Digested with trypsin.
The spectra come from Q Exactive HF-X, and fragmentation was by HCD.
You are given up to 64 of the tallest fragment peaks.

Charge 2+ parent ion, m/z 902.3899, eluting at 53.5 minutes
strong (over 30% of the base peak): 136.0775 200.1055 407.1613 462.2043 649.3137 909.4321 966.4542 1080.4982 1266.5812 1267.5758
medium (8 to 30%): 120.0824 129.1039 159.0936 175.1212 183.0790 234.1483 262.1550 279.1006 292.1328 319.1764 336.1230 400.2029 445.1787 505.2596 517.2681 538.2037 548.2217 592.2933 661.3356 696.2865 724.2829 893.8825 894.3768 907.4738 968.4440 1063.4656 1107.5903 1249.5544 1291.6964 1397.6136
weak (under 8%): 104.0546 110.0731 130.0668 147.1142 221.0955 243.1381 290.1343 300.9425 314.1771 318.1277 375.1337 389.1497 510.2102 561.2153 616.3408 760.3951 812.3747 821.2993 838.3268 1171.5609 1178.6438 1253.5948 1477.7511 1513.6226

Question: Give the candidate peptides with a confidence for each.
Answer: {"AGYDMWNGPYGSWGSR": "near certain, 99%"}

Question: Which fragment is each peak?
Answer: {"104.05": "immonium M", "136.08": "immonium Y", "159.09": "immonium W", "175.12": "y_1", "221.10": "internal GY", "262.16": "y_2", "279.10": "internal YD", "292.13": "b_3", "319.18": "y_3", "336.12": "internal GYD", "389.15": "b_4-18", "407.16": "b_4", "505.26": "y_4", "510.21": "a_5", "538.20": "b_5", "592.29": "y_5", "649.31": "y_6", "696.29": "a_6", "724.28": "b_6", "812.37": "y_7", "821.30": "b_7-17", "838.33": "b_7", "893.88": "precursor-17^2", "894.38": "precursor-17^2 13C", "909.43": "y_8", "966.45": "y_9", "1063.47": "y_10-17", "1080.50": "y_10", "1249.55": "y_11-17", "1266.58": "y_11", "1267.58": "y_11 13C", "1397.61": "y_12"}

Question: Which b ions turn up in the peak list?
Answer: b3, b4, b5, b6 and b7.

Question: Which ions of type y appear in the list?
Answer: y1, y2, y3, y4, y5, y6, y7, y8, y9, y10, y11 and y12.